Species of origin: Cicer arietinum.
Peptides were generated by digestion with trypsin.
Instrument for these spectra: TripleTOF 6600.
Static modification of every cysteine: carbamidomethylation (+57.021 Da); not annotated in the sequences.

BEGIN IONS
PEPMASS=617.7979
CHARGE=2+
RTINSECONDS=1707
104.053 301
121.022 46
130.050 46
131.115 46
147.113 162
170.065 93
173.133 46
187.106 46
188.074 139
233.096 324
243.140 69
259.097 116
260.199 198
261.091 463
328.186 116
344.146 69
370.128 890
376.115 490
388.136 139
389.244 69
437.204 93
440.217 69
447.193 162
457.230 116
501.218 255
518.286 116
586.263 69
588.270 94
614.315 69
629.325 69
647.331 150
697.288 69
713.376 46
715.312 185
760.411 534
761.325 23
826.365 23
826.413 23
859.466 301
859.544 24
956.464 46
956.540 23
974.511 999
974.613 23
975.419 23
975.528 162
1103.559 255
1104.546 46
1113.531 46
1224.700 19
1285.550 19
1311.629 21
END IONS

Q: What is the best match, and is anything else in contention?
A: MEDVLEEEIK (prob. 99%)

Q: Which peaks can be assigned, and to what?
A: {"y1 +K": 147.11, "y2 +I": 260.20, "y3 +E": 389.24, "y4 +E": 518.29, "y5 +E": 647.33, "y6 +L": 760.41, "y7 +V": 859.47, "y8 +D": 974.51, "y9 +E": 1103.56, "b2 +ME": 261.09, "b3 +D": 376.12, "b5 +VL": 588.27, "b8 +EEE": 975.42, "y5-H2O": 629.33, "a2": 233.10, "internal-DVL": 328.19, "internal-EDV": 344.15, "internal-EEE-H2O": 370.13, "internal-EEE": 388.14, "internal-EDVL": 457.23, "Imm-M": 104.05}

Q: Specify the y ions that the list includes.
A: y1, y2, y3, y4, y5, y6, y7, y8 and y9.

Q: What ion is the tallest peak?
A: m/z 974.511 is labelled y8, which refers to the last 8 residues (DVLEEEIK), charge 1+.